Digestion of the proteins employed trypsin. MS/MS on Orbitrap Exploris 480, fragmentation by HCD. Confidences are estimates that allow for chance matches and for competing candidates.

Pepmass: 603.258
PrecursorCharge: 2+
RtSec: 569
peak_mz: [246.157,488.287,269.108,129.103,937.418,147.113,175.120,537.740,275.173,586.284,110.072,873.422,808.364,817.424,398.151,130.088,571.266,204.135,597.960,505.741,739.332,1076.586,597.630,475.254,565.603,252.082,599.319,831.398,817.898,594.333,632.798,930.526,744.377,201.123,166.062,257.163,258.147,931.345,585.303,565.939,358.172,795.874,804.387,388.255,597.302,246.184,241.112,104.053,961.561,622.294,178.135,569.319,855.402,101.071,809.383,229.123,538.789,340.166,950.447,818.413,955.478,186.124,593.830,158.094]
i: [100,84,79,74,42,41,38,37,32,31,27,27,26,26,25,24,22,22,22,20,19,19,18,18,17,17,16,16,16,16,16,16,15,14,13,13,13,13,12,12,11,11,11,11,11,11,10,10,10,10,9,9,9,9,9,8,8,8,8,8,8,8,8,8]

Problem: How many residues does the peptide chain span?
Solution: It contains 9 residues.

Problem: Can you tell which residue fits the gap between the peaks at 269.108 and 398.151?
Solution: Measured gap 129.043 versus residue mass 129.043: a match to glutamate (E).

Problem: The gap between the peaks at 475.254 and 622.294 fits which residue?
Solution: Observed difference: 147.040. Matching residue: methionine (M) with oxidation. Residue mass: 147.035.

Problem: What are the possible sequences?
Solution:
#1 MHEWM(+15.99)AEQK (confidence 90%)

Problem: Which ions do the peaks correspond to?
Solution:
* 147.113 = y1
* 275.173 = y2
* 475.254 = y4
* 622.294 = y5
* 808.364 = y6
* 937.418 = y7
* 537.740 = y8(2+)
* 269.108 = b2
* 398.151 = b3
* 931.345 = b7
* 129.103 = y1-18
* 130.088 = y1-17
* 257.163 = y2-18
* 258.147 = y2-17
* 229.123 = y4-18(2+)
* 505.741 = y8-64(2+)
* 241.112 = a2
* 571.266 = prec-64(2+)
* 101.071 = immonium Q
* 104.053 = immonium M
* 110.072 = immonium H

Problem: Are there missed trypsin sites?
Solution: There are none.

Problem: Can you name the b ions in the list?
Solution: b2, b3 and b7.

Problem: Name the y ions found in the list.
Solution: y1, y2, y4, y5, y6, y7 and y8.

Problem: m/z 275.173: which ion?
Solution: The annotation at m/z 275.173 is y2, which stands for the last 2 residues (QK), charge 1+.